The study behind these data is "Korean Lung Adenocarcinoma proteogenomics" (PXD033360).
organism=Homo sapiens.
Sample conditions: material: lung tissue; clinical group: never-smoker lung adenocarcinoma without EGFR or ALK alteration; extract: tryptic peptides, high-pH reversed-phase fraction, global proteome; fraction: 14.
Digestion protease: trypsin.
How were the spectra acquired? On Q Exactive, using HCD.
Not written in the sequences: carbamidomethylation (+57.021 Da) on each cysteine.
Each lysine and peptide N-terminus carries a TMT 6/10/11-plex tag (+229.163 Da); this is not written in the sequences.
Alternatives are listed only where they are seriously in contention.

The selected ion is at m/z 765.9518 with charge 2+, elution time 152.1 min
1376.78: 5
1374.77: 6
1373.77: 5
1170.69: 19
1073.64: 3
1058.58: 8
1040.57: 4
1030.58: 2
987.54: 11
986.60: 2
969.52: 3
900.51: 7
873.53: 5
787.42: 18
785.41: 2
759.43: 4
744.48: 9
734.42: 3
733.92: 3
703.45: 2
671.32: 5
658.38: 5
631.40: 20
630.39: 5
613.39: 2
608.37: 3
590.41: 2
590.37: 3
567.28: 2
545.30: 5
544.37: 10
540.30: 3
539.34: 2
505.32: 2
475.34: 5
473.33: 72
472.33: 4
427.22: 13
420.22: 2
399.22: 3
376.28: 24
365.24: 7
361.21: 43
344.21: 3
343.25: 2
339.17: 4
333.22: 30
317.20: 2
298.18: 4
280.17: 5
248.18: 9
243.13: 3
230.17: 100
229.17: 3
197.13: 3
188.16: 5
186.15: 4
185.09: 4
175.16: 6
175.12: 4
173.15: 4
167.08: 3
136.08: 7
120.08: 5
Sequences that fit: {"MPSLEISAPK": "99%"}
Modifications: only the fixed ones
Precursor mass error: -0.2 ppm
Intensity explained: 77%
Backbone bonds with an ion: 9 of 9
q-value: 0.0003
From protein: Neuroblast differentiation-associated protein AHNAK (AHNAK, Q09666)
Residues: 4906-4915
Organism: Homo sapiens
Observed mass: 1529.889 Da
Order not fixed by the main ion series: none
Peak assignments: 376.28 -> y1, 473.33 -> y2, 544.37 -> y3, 631.40 -> y4, 744.48 -> y5, 873.53 -> y6, 986.60 -> y7, 1073.64 -> y8, 1170.69 -> y9, 361.21 -> b1, 545.30 -> b3, 658.38 -> b4, 787.42 -> b5, 900.51 -> b6, 987.54 -> b7, 1058.58 -> b8, 613.39 -> y4-18, 1040.57 -> b8-18, 333.22 -> a1, 630.39 -> a4, 759.43 -> a5, 1030.58 -> a8, 167.08 -> internal PS-18, 185.09 -> internal PS, 243.13 -> internal LE, 280.17 -> internal PSL-18, 298.18 -> internal PSL, 427.22 -> internal PSLE, 540.30 -> internal PSLEI, 230.17 -> whole tag